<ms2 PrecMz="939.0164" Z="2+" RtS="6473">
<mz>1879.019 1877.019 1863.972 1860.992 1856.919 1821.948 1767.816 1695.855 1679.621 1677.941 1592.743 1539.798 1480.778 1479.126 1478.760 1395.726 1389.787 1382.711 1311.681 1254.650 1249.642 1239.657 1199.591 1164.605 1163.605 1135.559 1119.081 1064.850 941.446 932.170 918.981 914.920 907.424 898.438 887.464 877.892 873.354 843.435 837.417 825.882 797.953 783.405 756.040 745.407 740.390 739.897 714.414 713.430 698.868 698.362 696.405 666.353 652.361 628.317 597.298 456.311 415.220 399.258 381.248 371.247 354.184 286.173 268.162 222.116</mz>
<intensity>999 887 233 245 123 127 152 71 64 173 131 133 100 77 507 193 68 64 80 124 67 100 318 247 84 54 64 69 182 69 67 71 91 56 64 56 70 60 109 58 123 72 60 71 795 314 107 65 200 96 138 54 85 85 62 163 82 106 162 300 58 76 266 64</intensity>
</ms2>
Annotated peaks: b3-H2O 268.162, b3 286.173, b4-H2O 381.248, b4 399.258, b7-H2O 696.405, b7 714.414, y6 745.407, y10 1163.605, y13 1478.760, precursor 1877.019
Assignment: IATIPAFGTIM[+15.9949]ETVIQR - 90%
Modifications: oxidation on M11 | Chemical formula: C84H141N21O25S | Error: +2.9 ppm | Backbone bonds with an ion: 4 of 16 | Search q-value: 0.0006 | Organism: Homo sapiens | Neutral mass: 1876.018 Da | Order not shown by the fragments: I1-T3, P5-F7, G8-M11, E12-R17

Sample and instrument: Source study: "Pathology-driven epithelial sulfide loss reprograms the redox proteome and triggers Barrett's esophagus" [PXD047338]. The sample was sourced from Homo sapiens. Sample details: material: esophageal biopsy. Digested with trypsin. The peptides were measured on timsTOF Pro 2.